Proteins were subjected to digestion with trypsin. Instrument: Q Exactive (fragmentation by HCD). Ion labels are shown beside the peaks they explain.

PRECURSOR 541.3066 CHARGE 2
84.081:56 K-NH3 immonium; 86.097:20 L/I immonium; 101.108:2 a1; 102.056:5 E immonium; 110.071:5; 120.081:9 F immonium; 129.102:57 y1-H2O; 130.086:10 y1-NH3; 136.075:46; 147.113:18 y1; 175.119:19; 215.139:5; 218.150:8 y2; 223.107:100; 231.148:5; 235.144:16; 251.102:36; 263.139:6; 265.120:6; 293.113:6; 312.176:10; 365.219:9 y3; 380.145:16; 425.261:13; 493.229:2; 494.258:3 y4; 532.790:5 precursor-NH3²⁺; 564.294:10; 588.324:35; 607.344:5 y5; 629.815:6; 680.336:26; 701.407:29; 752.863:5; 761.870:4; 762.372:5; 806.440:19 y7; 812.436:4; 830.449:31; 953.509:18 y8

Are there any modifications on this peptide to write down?
No.

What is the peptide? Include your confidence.
KFAQLEFAK
Confidence in the match: 99%

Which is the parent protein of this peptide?
rRNA biogenesis protein RRP5 (RRP5, Q05022), residues 1623 to 1631.

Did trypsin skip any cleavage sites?
The chain stayed uncut after K1, which makes 1.

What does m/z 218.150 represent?
m/z 218.150: y2, the last 2 residues (AK), charge 1+.